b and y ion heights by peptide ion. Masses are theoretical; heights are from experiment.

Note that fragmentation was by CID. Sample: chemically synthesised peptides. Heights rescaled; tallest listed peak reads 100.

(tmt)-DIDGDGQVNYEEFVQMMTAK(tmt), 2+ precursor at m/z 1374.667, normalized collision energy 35
447.3128,7.00 y2
458.2812,8.00 b2
548.3605,20.00 y3
573.3082,85.99 b3
630.3297,7.00 b4
679.4010,21.00 y4
745.3566,100.00 b5
802.3781,7.00 b6
803.3964,2.00 y11++
810.4415,17.00 y5
860.4178,1.00 y12++
930.4366,38.99 b7
938.5001,37.99 y6
973.9813,2.00 y14++
1002.4921,1.00 y15++
1029.5050,27.00 b8
1037.5685,15.00 y7
1088.5162,2.00 y17++
1143.5480,22.00 b9
1146.0297,3.00 y18++
1184.6370,26.00 y8
1202.5718,3.00 y19++
1306.6113,23.00 b10
1313.6794,26.00 y9
1435.6538,20.00 b11
1442.7220,24.00 y10
1564.6964,28.00 b12
1605.7854,25.00 y11
1711.7649,15.00 b13
1719.8284,37.01 y12
1810.8333,22.00 b14
1818.8967,14.00 y13
1938.8918,10.00 b15
1946.9553,3.00 y14

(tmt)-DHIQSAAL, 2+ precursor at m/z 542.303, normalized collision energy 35
203.1390,1.00 y2
361.2082,2.00 y4
362.2030,18.01 b4++
405.7190,14.00 b5++
441.2375,42.99 b6++
476.7561,100.00 b7++
482.2561,4.00 b2
489.2667,3.00 y5
595.3401,7.00 b3
602.3508,1.00 y6
723.3987,7.00 b4
810.4307,1.00 b5
881.4678,1.00 b6

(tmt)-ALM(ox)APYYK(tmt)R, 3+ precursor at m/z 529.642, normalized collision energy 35
175.1190,34.11 y1
266.6920,3.53 y2++
301.2073,30.59 b1
348.2237,7.06 y3++
414.2914,41.19 b2
429.7554,4.71 y4++
478.2818,42.36 y5++
513.8004,39.99 y6++
532.3768,1.18 y2
561.3268,28.25 b3
587.3181,14.12 y7++
632.3639,58.84 b4
643.8600,35.30 y8++
695.4402,7.06 y3
706.9042,100.00 b8++
729.4167,9.41 b5
858.5035,3.53 y4
892.4800,8.23 b6
955.5563,11.77 y5
1026.5934,2.35 y6
1055.5433,1.18 b7

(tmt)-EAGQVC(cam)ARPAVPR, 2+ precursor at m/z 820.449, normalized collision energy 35
272.1717,7.00 y2
359.2128,10.00 b1
371.2401,4.00 y3
430.2499,5.00 b2
487.2714,5.00 b3
513.2873,1.00 y9++
539.3300,34.01 y5
551.2872,7.00 b8++
577.3166,2.00 y10++
605.8273,4.00 y11++
615.3300,16.00 b4
635.3322,10.00 b10++
641.3459,100.00 y12++
684.8664,30.00 b11++
695.4311,2.00 y6
714.3984,16.00 b5
733.3928,12.00 b12++
766.4683,20.00 y7
874.4290,7.00 b6
926.4989,5.00 y8
945.4661,8.00 b7
1025.5673,2.00 y9
1101.5673,23.00 b8
1210.6473,2.00 y11
1269.6571,3.00 b10
1281.6844,3.00 y12
1368.7256,16.00 b11
1465.7783,6.00 b12

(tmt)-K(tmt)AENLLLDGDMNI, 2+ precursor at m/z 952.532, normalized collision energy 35
564.3631,18.01 b6++
587.4281,4.00 b1
620.9051,13.00 b7++
658.4652,2.00 b2
664.2607,3.00 y6
678.4186,96.00 b8++
706.9293,6.00 b9++
764.4427,91.02 b10++
777.3447,4.00 y7
787.5078,7.00 b3
829.9630,18.99 b11++
886.9845,100.00 b12++
890.4288,3.00 y8
901.5507,5.00 b4
1014.6348,8.00 b5
1127.7189,15.00 b6
1240.8030,13.00 b7
1355.8298,6.00 b8
1527.8783,2.00 b10
1658.9188,1.00 b11

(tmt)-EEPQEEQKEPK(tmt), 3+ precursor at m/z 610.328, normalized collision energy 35
301.6892,6.82 y3++
359.2128,9.09 b1
365.7367,4.54 y4++
376.2757,9.09 y1
429.7660,6.82 y5++
473.3285,18.18 y2
488.2554,45.46 b2
494.2873,27.27 y6++
558.8085,18.18 y7++
585.3082,22.73 b3
602.3711,100.00 y3
622.8378,4.54 y8++
671.3642,25.00 y9++
678.8276,9.09 b9++
713.3668,18.18 b4
727.3541,9.09 b10++
730.4661,20.46 y4
842.4093,20.46 b5
858.5247,6.82 y5
971.4519,13.64 b6
987.5672,4.54 y6
1099.5105,4.54 b7

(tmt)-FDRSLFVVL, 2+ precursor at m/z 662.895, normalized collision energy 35
231.1703,2.00 y2
368.2030,1.00 b4++
377.2386,1.00 b1
424.7450,2.00 b5++
492.2656,9.00 b2
498.2792,22.00 b6++
547.8134,42.99 b7++
597.3477,100.00 b8++
648.3667,1.00 b3
833.5244,8.00 y7
848.4828,2.00 b5
948.5513,1.00 y8
995.5512,6.00 b6
1094.6196,12.00 b7
1193.6880,1.00 b8

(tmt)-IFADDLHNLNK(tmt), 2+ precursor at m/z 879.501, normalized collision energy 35
343.2543,20.69 b1
376.2757,20.69 y1
427.7559,1.15 y5++
490.3187,35.62 y2
521.2820,1.15 b7++
561.3598,9.20 b3
578.3034,4.60 b8++
603.4027,17.24 y3
634.8434,2.30 y9++
676.3867,65.53 b4
691.8669,2.30 b10++
708.3777,13.79 y10++
717.4457,34.47 y4
791.4137,100.00 b5
854.5046,33.33 y5
904.4977,26.44 b6
967.5886,66.65 y6
1041.5566,21.84 b7
1082.6156,54.00 y7
1155.5996,16.09 b8
1197.6425,14.94 y8
1268.6836,22.99 b9
1382.7266,9.20 b10
1415.7480,25.29 y10

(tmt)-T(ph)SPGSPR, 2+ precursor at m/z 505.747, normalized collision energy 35
175.1190,27.00 y1
208.6162,4.00 y4++
257.1426,2.00 y5++
272.1717,33.01 y2
300.6586,2.00 y6++
359.2037,15.00 y3
411.1842,48.00 b1
416.2252,100.00 y4
498.2162,25.00 b2
513.2780,50.00 y5
595.2690,15.00 b3
600.3100,75.98 y6
652.2905,9.00 b4
739.3225,23.00 b5
836.3752,12.00 b6

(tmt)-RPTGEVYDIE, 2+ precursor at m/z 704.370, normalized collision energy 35
386.2713,5.00 b1
435.2558,2.00 b6++
516.7874,3.00 b7++
539.2347,1.00 y4
574.3009,100.00 b8++
630.8429,9.00 b9++
770.4358,2.00 b5
869.5042,2.00 b6
1032.5675,2.00 b7
1147.5945,4.00 b8

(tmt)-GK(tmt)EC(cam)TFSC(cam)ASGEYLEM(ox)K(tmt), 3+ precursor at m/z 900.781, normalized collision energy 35
326.6805,1.00 y3++
376.2757,18.99 y1
387.2497,5.00 b3++
464.7542,2.00 y5++
467.2650,3.00 b4++
517.7889,8.00 b5++
523.3112,14.00 y2
529.2755,2.00 y6++
557.7863,1.00 y7++
591.3231,23.00 b6++
601.3022,2.00 y8++
634.8391,20.00 b7++
636.8208,2.00 y9++
644.4496,2.00 b2
652.3537,22.00 y3
714.8544,33.01 b8++
716.8361,8.00 y10++
750.3730,50.98 b9++
760.3521,1.00 y11++
765.4378,21.00 y4
773.4922,8.00 b3
793.8890,62.01 b10++
822.3997,22.00 b11++
833.8864,2.00 y12++
884.4102,5.00 y13++
886.9210,87.01 b12++
928.5011,20.00 y5
968.4527,100.00 b13++
1024.9948,66.02 b14++
1028.9468,2.00 y15++
1034.5704,5.00 b5
1057.5437,6.00 y6
1089.5160,66.02 b15++
1114.5652,15.00 y7
1163.0337,15.00 b16++
1181.6389,9.00 b6
1201.5972,18.99 y8
1207.5758,2.00 y16++
1268.6709,6.00 b7
1272.6343,38.99 y9
1428.7015,2.00 b8
1432.6649,4.00 y10
1499.7386,3.00 b9
1519.6970,3.00 y11
1586.7708,1.00 b10
1643.7922,9.00 b11
1772.8347,3.00 b12
1927.8438,1.00 y14

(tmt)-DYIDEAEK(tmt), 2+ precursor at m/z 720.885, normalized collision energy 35
345.1971,30.00 b1
376.2757,35.01 y1
467.2581,2.00 y6++
505.3183,15.00 y2
508.2605,28.00 b2
576.3555,37.99 y3
621.3445,32.01 b3
705.3980,95.02 y4
736.3715,100.00 b4
820.4250,36.01 y5
865.4141,27.00 b5
933.5090,15.00 y6
936.4512,13.00 b6
1065.4938,28.00 b7
1096.5724,28.00 y7

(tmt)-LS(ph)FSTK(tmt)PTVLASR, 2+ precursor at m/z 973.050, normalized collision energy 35
323.6978,2.00 y6++
333.1881,3.00 y3
343.2543,18.99 b1
372.2242,1.00 y7++
446.2722,12.00 y4
510.2526,9.00 b2
545.3406,10.00 y5
550.8531,4.00 y8++
601.3770,6.00 y9++
644.8929,3.00 y10++
646.3882,16.00 y6
650.3593,2.00 b7++
657.3210,7.00 b3
700.8832,6.00 b8++
718.4271,40.99 y11++
743.4410,100.00 y7
744.3531,39.99 b4
750.4174,2.00 b9++
801.9263,18.01 y12++
806.9594,5.00 b10++
842.4780,13.00 b11++
845.4008,66.02 b5
885.9940,21.00 b12++
1100.6989,27.00 y8
1201.7466,25.00 y9
1202.6587,28.00 b6
1288.7786,23.00 y10
1299.7114,4.00 b7
1400.7590,4.00 b8
1435.8470,40.99 y11
1499.8275,2.00 b9
1602.8453,6.00 y12
1612.9116,5.00 b10
1683.9487,4.00 b11
1770.9807,6.00 b12